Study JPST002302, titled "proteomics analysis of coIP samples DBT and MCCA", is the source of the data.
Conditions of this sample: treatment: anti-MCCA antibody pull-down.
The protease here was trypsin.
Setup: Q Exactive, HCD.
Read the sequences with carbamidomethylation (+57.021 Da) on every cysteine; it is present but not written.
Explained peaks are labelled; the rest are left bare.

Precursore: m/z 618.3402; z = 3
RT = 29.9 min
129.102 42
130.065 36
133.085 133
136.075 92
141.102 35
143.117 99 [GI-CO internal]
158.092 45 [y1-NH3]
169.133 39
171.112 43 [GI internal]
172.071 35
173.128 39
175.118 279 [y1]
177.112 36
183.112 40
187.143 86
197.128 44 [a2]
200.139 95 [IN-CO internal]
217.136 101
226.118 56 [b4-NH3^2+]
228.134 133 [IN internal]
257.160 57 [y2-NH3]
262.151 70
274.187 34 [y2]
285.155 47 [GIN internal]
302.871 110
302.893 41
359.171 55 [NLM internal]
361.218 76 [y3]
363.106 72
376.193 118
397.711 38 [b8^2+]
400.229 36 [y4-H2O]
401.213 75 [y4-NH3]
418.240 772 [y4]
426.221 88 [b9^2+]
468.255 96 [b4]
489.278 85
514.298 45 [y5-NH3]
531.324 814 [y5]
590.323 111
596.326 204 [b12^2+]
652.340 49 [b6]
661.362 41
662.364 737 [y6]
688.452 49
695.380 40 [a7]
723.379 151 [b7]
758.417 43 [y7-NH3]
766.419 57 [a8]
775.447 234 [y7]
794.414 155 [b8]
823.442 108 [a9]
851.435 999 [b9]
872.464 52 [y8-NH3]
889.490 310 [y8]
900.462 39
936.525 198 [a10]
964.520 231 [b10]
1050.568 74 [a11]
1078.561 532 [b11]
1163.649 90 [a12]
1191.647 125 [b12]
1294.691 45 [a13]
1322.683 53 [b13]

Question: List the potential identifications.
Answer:
1. (pyro)-QISRPSAAGINLMIGSVR [99%]

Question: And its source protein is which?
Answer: ATP-dependent RNA helicase A (Dhx9, O70133), residues 1138 to 1155.

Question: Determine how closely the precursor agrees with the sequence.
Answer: The calculated m/z is 618.3402, so the error is -0.1 ppm.